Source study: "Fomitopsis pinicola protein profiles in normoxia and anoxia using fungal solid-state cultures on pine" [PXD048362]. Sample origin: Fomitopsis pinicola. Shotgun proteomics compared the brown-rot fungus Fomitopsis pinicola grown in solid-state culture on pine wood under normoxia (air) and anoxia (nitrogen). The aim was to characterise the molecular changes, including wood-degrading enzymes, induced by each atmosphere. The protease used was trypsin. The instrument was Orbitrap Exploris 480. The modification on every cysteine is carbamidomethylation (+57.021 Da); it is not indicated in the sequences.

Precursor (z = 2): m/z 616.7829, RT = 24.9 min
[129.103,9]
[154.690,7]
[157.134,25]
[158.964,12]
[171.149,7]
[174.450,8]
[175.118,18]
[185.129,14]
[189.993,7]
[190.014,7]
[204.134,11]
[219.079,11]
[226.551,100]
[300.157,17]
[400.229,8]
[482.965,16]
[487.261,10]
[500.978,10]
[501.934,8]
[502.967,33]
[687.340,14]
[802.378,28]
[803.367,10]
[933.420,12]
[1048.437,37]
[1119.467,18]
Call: LADMDAESGPAR
Certainty: 99%
Modified residues: none
Chemical formula: C49H81N15O20S
Share of listed intensity explained: 44%
Backbone bonds with an ion: 8 of 11
Protein match: ABC transporter domain-containing protein (FOMPIDRAFT_1037646, S8DZW0)
Measured neutral mass: 1231.551 Da
Fragment matches:
157.134 a2
175.118 y1
185.129 b2
300.157 b3
400.229 y4
487.261 y5
687.340 y7
802.378 y8
933.420 y9
1048.437 y10
1119.467 y11